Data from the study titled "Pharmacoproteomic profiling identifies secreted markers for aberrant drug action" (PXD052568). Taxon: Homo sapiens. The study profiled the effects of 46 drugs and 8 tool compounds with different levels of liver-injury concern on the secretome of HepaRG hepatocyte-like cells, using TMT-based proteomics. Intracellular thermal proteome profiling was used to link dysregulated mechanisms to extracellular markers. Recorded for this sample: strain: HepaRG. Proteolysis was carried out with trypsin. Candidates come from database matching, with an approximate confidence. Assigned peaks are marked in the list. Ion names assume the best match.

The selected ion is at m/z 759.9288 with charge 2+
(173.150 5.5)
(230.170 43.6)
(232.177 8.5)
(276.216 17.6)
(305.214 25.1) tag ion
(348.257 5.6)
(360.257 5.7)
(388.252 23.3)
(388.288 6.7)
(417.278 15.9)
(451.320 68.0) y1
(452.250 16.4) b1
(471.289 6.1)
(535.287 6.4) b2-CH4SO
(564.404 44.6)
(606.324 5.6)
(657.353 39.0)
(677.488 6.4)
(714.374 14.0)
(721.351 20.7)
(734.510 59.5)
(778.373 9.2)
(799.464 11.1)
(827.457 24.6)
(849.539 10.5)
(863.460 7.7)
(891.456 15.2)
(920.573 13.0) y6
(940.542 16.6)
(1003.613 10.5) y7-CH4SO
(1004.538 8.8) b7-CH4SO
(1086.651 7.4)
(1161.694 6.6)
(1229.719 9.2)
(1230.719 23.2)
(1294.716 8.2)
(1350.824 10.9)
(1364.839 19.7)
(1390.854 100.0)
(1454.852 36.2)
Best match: (tmtpro)-M(ox)M(ox)DIVAAK(tmtpro), probability 90%
Chemical formula: C53[13C]14H117N11[15N]4O19S2 | Monoisotopic mass: 1517.8443 Da | Bonds covered: 3 of 7 | Protein match: Thyroid receptor-interacting protein 11 (TRIP11, Q15643) | Organism: Homo sapiens | Measured neutral mass: 1517.843 Da | Residues whose order the peaks leave open: D3-A7